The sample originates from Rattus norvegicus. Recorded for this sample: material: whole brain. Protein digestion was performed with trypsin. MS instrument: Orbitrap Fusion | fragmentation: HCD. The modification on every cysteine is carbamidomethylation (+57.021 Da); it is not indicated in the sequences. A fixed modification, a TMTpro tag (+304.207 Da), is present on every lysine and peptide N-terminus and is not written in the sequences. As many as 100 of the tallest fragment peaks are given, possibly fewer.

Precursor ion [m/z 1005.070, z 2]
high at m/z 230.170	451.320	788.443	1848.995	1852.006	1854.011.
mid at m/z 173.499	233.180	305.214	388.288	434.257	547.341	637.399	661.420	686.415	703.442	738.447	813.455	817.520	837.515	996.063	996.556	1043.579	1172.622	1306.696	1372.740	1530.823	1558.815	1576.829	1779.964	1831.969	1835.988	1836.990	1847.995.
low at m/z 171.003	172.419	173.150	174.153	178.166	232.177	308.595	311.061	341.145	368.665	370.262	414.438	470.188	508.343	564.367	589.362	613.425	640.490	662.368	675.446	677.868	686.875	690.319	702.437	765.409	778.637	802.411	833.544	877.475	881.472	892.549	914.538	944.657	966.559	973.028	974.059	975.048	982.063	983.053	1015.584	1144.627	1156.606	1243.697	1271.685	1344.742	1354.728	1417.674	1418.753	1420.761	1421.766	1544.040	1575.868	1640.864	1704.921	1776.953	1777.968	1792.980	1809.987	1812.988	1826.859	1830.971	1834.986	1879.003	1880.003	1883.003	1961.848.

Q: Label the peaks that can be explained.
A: y1 +K 451.320, y2 +W 637.399, y3 +T 738.447, y4 +V 837.515, y5 +E 966.559, y8 +PNE 1306.696, y10 +LR 1575.868, y10++ 788.443, b1 +E 434.257, b2 +L 547.341, b3 +R 703.442, b5 +PN 914.538, b6 +E 1043.579, b7 +E 1172.622, b8 +V 1271.685, b9 +T 1372.740, b9++ 686.875, b10 +W 1558.815, b3-NH3 686.415, b9-H2O 1354.728, b9-H2O++ 677.868, a3 675.446, a6 1015.584, a7 1144.627, a8 1243.697, a9 1344.742, a10 1530.823, prec-H2O++ 996.063, prec-NH3++ 996.556, internal PNE 341.145, internal PNEE 470.188, whole tag 305.214

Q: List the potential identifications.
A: ELRPNEEVTWK
Posterior probability: 99%

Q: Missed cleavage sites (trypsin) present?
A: The peptide contains none.

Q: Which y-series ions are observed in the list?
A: y1, y2, y3, y4, y5, y8 and y10.

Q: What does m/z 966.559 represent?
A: mz=966.559; ion=y5; description=the last 5 residues (EVTWK), charge 1+

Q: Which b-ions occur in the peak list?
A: b1, b2, b3, b5, b6, b7, b8, b9 and b10.